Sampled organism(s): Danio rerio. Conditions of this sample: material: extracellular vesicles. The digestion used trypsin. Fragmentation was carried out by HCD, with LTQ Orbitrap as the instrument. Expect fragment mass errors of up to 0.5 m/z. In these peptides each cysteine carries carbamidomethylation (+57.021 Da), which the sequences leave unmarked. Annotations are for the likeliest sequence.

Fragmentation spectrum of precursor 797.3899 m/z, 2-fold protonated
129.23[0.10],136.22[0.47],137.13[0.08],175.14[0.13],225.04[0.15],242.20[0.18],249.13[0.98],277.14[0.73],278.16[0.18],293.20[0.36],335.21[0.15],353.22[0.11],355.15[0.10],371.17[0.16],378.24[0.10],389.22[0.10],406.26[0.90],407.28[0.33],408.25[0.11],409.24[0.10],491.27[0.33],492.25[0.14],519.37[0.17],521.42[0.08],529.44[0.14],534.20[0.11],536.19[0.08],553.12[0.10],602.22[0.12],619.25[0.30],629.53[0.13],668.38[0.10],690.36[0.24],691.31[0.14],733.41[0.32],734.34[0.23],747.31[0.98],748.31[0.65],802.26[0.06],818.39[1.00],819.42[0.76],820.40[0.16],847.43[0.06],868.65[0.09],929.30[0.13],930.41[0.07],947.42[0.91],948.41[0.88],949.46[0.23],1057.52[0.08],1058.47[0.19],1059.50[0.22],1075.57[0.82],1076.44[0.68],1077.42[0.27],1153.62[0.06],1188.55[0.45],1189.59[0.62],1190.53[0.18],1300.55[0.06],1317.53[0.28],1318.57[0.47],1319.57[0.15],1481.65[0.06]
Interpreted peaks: 136.22 is imm(Y) | 175.14 is y1 | 249.13 is a2 | 277.14 is b2 | 335.21 is y2 | 378.24 is a3 | 406.26 is b3 | 407.28 is b3 13C | 491.27 is y4 | 492.25 is y4 13C | 519.37 is b4 | 529.44 is y10-H2O++ | 602.22 is y5-NH3 | 619.25 is y5 | 690.36 is y6 | 691.31 is y6 13C | 747.31 is y7 | 818.39 is y8 | 847.43 is b7 | 947.42 is y9 | 1057.52 is y10-H2O | 1058.47 is y10-NH3 | 1075.57 is y10 | 1076.44 is y10 13C | 1188.55 is y11 | 1300.55 is y12-NH3 | 1317.53 is y12
Likeliest peptide: IYELQEAGAQGVCR [firm]
Formula: C67H108N20O23S
Mass error: +2.2 ppm
Matched intensity: 58%
Backbone bonds with an ion: 11 of 13
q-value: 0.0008
Specificity: one end was not made by the enzyme
Order not fixed by the main ion series: I1-Y2, G11-V12